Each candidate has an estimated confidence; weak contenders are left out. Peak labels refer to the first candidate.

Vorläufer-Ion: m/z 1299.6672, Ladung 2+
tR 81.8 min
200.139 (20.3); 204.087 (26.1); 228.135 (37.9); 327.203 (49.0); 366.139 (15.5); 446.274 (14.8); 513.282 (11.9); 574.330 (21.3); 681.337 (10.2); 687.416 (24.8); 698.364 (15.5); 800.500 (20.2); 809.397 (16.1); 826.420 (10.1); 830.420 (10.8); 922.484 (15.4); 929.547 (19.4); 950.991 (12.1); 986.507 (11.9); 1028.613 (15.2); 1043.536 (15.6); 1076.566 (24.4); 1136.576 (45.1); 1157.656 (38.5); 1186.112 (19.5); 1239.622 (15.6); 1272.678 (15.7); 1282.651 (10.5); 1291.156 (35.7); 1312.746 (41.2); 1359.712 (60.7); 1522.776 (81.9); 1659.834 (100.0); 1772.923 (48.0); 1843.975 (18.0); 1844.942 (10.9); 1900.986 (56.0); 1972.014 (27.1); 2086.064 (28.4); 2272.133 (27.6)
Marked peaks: 200.139 -> a2+; 228.135 -> b2+; 327.203 -> b3+; 446.274 -> y4+; 513.282 -> b4+; 574.330 -> y5+; 681.337 -> b6-NH3+; 687.416 -> y6+; 698.364 -> b6+; 800.500 -> y7+; 809.397 -> b8-NH3+; 826.420 -> b8+; 830.420 -> y14++; 922.484 -> y16++; 929.547 -> y8+; 950.991 -> y17++; 986.507 -> y18++; 1028.613 -> y9+; 1043.536 -> y19++; 1076.566 -> b10+; 1136.576 -> y20++; 1157.656 -> y10+; 1186.112 -> y21++; 1239.622 -> b11+; 1272.678 -> y11+; 1291.156 -> precursor-NH3++; 1359.712 -> y12+; 1522.776 -> y13+; 1659.834 -> y14+; 1772.923 -> y15+; 1843.975 -> y16+; 1900.986 -> y17+; 1972.014 -> y18+; 2086.064 -> y19+; 2272.133 -> y20+
Best match: NLVWNAGALHYSDEVEIIQGLTR - 0.99
Mods: none
Formula: C116H180N32O36
Calculated monoisotopic mass: 2597.3238 Da
Mass error: -1.5 ppm
Explained intensity: 91%
Cleavages seen: 18 of 22
Source protein: Collagen alpha-1(VI) chain (COL6A1, P12109)
Protein positions: 83-105
Protein's organism: Homo sapiens
Observed mass: 2597.320 Da
Stretches of unproven order: N1-L2, G20-R23

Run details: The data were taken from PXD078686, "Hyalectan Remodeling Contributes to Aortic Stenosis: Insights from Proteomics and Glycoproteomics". Derived from Homo sapiens. The sample: material: aortic valve leaflet; extract: 4 M guanidine hydrochloride extract (core matrisome), deglycosylated. Digest: trypsin. Setup: Q Exactive HF, HCD.